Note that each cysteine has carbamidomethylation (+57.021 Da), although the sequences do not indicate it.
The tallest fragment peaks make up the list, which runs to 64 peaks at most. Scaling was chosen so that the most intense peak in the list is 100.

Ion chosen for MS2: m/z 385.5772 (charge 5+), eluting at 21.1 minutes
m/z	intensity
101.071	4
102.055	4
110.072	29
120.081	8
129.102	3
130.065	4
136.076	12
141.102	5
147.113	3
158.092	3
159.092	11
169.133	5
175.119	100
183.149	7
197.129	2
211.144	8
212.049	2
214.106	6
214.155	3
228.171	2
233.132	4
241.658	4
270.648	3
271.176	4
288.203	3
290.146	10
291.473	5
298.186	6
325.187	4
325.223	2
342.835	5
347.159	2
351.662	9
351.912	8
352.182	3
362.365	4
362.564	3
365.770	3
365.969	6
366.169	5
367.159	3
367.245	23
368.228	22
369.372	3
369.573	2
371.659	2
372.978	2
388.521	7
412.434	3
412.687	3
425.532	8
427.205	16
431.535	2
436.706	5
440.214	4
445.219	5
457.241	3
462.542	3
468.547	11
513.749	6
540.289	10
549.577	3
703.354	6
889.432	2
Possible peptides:
* M[Oxidation]LQDQEHHWYLHDR | 99%
Mods: oxidation on M1; Molecular formula: C84H118N26O25S; Precursor error: +0.7 ppm; Protein: Kallistatin (SERPINA4, P29622); Residues: 246-259; Protein's organism: Homo sapiens; Neutral mass: 1922.850 Da
Assignments: 101.071 [Imm-Q]; 102.055 [Imm-E]; 110.072 [Imm-H]; 136.076 [Imm-Y]; 158.092 [y1-NH3+]; 159.092 [Imm-W]; 175.119 [y1+]; 197.129 [b2-CH4SO+]; 214.106 [y3++]; 233.132 [a2+]; 270.648 [y4++]; 290.146 [y2+]; 325.187 [b3-CH4SO+]; 342.835 [y7+++]; 352.182 [y5++]; 388.521 [y8+++]; 427.205 [y3+]; 431.535 [y9+++]; 436.706 [y6-NH3++]; 440.214 [b4-CH4SO+]; 445.219 [y6++]; 513.749 [y7++]; 540.289 [y4+]; 703.354 [y5+]; 889.432 [y6+]

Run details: The biological material was derived from Homo sapiens. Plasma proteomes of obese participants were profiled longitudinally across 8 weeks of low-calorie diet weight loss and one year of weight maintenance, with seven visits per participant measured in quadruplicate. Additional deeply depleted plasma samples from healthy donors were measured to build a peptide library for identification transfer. Conditions of this sample: material: blood plasma. Which fragmentation method? HCD.